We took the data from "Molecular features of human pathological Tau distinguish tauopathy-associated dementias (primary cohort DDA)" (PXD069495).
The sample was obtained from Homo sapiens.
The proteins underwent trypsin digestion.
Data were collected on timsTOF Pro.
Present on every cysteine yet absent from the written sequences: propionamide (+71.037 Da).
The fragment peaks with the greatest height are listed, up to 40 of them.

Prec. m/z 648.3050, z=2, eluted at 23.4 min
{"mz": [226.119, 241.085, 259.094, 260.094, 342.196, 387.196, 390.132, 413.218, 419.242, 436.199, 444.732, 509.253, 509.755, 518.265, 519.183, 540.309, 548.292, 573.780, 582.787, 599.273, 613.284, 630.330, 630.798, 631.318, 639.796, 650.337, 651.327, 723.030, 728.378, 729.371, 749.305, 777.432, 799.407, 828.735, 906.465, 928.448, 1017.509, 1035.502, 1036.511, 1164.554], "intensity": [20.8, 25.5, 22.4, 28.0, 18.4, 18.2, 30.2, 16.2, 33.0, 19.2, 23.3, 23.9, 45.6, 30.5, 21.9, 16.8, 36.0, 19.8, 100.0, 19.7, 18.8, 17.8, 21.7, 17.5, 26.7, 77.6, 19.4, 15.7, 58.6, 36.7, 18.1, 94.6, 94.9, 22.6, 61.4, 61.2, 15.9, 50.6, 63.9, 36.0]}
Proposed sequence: MEEEKTEMIR
Confidence: very high, 99%
Other candidates: -
Modifications: none; Chemical formula: C52H90N14O20S2; Calculated mass: 1294.5897 Da; Mass error: +4.4 ppm; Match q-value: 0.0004; From protein: 1-phosphatidylinositol 4,5-bisphosphate phosphodiesterase beta-1 (PLCB1, Q9NQ66); Protein positions: 1091-1100; Measured neutral mass: 1294.595 Da; Peptide ends: one end was not made by the enzyme; Order not shown by the fragments: K5-T6, M8-R10
Labelled peaks: int(EE) (259.09); b(3) (390.13); y(3) (419.24); y(7)-H2O^2 (444.73); y(8)-H2O^2 (509.25); y(8)-NH3^2 (509.76); y(8)^2 (518.27); b(4) (519.18); y(4) (548.29); y(9)-H2O^2 (573.78); y(9)^2 (582.79); y(5)-H2O (631.32); precursor-NH3^2 (639.80); y(6) (777.43); y(7) (906.47); y(8)-H2O (1017.51); y(8) (1035.50); y(8)+i (1036.51); y(9) (1164.55)